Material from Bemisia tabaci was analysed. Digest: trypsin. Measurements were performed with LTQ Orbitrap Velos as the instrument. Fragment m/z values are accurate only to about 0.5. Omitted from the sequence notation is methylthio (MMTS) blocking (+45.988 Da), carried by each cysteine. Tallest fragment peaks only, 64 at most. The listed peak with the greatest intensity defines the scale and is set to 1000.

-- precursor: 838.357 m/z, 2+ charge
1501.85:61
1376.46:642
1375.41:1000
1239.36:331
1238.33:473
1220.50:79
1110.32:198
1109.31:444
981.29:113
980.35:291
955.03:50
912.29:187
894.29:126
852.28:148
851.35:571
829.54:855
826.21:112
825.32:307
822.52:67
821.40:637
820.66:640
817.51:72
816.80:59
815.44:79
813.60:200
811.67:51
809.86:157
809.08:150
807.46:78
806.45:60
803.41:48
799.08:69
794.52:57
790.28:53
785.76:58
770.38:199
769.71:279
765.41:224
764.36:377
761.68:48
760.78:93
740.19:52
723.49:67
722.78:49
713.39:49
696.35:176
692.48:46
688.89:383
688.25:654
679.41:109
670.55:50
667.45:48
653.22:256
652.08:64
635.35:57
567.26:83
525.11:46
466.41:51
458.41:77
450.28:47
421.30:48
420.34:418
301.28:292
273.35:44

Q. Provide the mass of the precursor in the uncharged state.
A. Computed: 1674.699 Da. Method: (m/z − 1.00728) × 2.

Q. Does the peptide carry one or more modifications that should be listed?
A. The answer is no.

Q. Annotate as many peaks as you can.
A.
y3 466.41
y5 667.45
y6 764.36
y7 851.35
y8 980.35
y9 1109.31
y10 1238.33
y11 1375.41
y11++ 688.25
y12++ 769.71
b2 301.28
b4 567.26
b5 696.35
b6 825.32
b7 912.29
y10-H2O 1220.50
y11-H2O++ 679.41
y12-H2O++ 760.78
b6-H2O 807.46
b7-H2O 894.29
precursor-H2O++ 829.54
y6 M+1 765.41
b6 M+1 826.21
y7 M+1 852.28
y8 M+1 981.29
y9 M+1 1110.32
y10 M+1 1239.36
y11 M+1 1376.46

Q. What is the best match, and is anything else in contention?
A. HYHEEESPNSYQR
Est. probability: 99%